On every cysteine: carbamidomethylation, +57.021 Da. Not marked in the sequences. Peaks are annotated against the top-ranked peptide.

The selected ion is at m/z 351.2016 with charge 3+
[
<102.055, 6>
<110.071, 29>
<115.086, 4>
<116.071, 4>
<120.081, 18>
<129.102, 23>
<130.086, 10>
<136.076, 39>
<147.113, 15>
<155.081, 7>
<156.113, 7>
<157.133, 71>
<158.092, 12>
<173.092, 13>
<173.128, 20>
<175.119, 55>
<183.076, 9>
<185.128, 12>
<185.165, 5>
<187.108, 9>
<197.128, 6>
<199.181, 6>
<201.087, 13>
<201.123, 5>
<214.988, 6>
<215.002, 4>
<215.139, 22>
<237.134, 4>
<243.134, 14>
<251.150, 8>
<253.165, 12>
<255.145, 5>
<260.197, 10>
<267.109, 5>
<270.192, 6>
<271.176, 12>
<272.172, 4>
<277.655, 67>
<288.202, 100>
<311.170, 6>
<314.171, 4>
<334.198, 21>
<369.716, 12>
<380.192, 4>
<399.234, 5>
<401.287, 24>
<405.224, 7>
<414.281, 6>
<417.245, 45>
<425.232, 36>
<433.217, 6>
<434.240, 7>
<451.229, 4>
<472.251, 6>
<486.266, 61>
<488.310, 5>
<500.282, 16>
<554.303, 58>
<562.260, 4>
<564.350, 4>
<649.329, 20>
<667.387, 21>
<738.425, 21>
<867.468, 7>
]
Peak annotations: 102.055 = a1; 110.071 = immonium H; 157.133 = internal LA-CO; 158.092 = y1-NH3; 175.119 = y1; 185.128 = internal LA; 215.139 = a2; 243.134 = b2; 251.150 = internal IH; 267.109 = internal HE; 270.192 = y2-H2O; 271.176 = y2-NH3; 277.655 = y4²⁺; 288.202 = y2; 314.171 = b3; 334.198 = y5²⁺; 369.716 = y6²⁺; 380.192 = internal IHE; 399.234 = y3-H2O; 417.245 = y3; 451.229 = internal AIHE; 554.303 = y4; 667.387 = y5; 738.425 = y6
Peptide matches:
1. ELAAIHEIR (near certain, 99%)
Modified residues: none | Chemical formula: C46H78N14O14 | Precursor error: +0.7 ppm | Explained intensity: 57% | Residues whose order the peaks leave open: E1-L2

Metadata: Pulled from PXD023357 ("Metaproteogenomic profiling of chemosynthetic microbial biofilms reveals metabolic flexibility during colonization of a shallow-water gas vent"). Proteins extracted in Laemmli buffer with DTT, sonication, 95 °C, then urea; SDS-PAGE in-gel tryptic digest; label-free nanoLC-MS/MS on C18 with Q Exactive HF, data-dependent top-20 HCD; X!Tandem search against metagenomes. Sample conditions: organism: microbial mat metagenome (Epsilon- and Gammaproteobacteria); material: filamentous microbial biofilm; setting: shallow-water marine gas vent, about 3 m depth; extract: total protein, Laemmli buffer and urea, in-gel trypsin digest; method: label-free nanoLC-MS/MS, C18, Q Exactive HF, data-dependent acquisition. Protein cleavage by trypsin.